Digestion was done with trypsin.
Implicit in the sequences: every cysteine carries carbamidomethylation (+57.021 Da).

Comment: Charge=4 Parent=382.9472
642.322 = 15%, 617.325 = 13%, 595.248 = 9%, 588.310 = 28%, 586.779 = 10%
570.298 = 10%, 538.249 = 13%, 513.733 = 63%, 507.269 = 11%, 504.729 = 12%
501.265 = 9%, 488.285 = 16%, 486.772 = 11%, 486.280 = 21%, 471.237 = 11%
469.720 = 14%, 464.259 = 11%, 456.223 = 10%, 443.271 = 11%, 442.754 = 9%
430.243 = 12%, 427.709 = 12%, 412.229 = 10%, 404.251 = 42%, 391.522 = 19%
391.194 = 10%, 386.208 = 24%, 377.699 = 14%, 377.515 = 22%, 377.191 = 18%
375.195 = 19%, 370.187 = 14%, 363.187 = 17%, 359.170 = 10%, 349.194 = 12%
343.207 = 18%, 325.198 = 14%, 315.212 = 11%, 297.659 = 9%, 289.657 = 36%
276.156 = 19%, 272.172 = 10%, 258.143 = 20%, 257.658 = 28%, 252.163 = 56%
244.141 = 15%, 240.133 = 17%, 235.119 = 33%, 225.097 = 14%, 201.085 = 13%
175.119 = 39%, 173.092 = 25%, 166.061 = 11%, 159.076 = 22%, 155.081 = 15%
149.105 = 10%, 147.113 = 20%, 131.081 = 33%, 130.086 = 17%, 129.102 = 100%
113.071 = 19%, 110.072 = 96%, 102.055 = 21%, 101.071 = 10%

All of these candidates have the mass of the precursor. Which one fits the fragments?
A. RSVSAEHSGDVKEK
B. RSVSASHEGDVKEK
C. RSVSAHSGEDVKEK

Candidate B: RSVSASHEGDVKEK. b and y ions matched to peaks: 10 for A, 13 for B and 10 for C.

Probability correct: 99%
Peak identities: imm. E = 102.055, imm. H = 110.072, y1-H2O = 129.102, y1-NH3 = 130.086, y1 = 147.113, b2 = 244.141, y4^2 = 252.163, y2-H2O = 258.143, y2 = 276.156, a3 = 315.212, b3-H2O = 325.198, b3 = 343.207, b7^2 = 363.187, y3 = 404.251, b4-H2O = 412.229, b8^2 = 427.709, b4 = 430.243, b9^2 = 456.223, y8^2 = 471.237, b10-H2O^2 = 504.729, b10^2 = 513.733, b6-H2O = 570.298, b6 = 588.310